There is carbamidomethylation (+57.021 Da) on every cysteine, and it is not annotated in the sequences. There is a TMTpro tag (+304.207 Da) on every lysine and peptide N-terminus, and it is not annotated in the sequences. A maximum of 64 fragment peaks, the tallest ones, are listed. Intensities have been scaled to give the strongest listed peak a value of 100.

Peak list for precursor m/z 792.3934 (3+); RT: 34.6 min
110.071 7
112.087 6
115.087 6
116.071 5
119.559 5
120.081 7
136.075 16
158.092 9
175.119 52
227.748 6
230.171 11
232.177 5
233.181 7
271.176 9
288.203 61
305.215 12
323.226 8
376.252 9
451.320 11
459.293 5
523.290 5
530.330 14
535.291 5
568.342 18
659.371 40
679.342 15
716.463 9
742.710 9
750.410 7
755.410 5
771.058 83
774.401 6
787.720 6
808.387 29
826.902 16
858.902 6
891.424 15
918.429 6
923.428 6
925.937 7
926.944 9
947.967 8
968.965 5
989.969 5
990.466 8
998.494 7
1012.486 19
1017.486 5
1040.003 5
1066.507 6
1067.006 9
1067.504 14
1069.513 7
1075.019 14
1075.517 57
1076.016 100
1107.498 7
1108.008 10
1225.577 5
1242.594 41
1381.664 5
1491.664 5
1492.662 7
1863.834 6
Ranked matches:
1. AM(ox)YQYRPQNEDELELR, probability 99%
Mods: oxidation on M2
Formula: C96[13C]7H160N26[15N]2O34S
Precursor error: +1.5 ppm
Explained intensity: 45%
Bonds covered: 9 of 15
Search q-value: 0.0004
Source protein: Vinexin (SORBS3, O60504)
Protein positions: 619-634
Precursor neutral mass: 2374.158 Da
Order not shown by the fragments: Y3-R6, P7-Q8, N9-E10, L13-E14
Marked peaks:
* 112.09 = imm. R-17
* 136.08 = imm. Y
* 158.09 = y1-17
* 175.12 = y1
* 271.18 = y2-17
* 288.20 = y2
* 305.22 = tag ion
* 376.25 = b1
* 523.29 = b2
* 530.33 = y4
* 659.37 = y5
* 750.41 = b4-64
* 771.06 = precursor-64(3+)
* 774.40 = y6
* 858.90 = b11(2+)
* 918.43 = y14-17(2+)
* 923.43 = b12(2+)
* 926.94 = y14(2+)
* 1017.49 = y8
* 1225.58 = y10-17
* 1242.59 = y10
* 1381.66 = y11-17

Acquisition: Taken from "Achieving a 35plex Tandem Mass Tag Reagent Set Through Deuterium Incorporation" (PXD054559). Taxon: Homo sapiens. The sample was digested using trypsin. Fragmentation used: HCD.